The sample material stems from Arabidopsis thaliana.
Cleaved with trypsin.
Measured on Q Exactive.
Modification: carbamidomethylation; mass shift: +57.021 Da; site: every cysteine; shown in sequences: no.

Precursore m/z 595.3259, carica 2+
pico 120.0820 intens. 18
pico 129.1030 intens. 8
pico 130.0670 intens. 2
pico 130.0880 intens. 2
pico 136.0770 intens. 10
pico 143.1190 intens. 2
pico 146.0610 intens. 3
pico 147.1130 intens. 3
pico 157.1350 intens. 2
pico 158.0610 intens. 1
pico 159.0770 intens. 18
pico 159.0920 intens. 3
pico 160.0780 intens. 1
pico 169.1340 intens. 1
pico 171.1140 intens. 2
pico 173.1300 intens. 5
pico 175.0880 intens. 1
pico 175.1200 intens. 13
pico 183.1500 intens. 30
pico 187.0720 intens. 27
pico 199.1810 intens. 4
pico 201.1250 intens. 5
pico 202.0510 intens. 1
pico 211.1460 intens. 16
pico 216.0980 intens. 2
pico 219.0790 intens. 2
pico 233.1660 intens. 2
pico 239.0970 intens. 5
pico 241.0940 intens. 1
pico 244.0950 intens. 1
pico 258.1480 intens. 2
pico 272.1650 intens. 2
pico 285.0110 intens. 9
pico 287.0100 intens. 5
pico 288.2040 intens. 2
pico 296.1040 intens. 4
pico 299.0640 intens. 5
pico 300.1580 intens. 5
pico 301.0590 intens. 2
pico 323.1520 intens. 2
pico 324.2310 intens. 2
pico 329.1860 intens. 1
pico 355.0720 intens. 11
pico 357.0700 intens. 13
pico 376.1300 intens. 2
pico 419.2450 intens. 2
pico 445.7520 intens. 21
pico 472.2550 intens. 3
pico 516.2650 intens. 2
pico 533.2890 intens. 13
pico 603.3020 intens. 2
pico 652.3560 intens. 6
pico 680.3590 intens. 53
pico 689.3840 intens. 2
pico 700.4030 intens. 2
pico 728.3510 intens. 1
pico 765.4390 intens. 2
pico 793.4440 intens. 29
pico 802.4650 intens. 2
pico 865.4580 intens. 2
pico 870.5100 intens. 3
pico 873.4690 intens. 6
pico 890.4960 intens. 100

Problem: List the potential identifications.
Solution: DALPLFNMLR [very high, 99%]

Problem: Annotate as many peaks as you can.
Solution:
y7: 890.4960
y5: 680.3590
LP-CO internal: 183.1500
y6: 793.4440
b2: 187.0720
y7(2+): 445.7520
a2: 159.0770
F immonium: 120.0820
LP internal: 211.1460
y1: 175.1200
y4: 533.2890
y7-NH3: 873.4690
b3: 300.1580
PLFN internal: 472.2550
y2: 288.2040
y4-NH3: 516.2650
PLFNM internal: 603.3020
LPL internal: 324.2310
y3: 419.2450
a3: 272.1650

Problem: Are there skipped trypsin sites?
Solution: Missed sites: 0.

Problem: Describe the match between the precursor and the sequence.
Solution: That is an error of +4.0 ppm, since the calculated m/z is 595.3235.

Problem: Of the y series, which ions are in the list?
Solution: y1, y2, y3, y4, y5, y6 and y7.

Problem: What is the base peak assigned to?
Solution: m/z 890.4960: y7, the last 7 residues (PLFNMLR), charge 1+.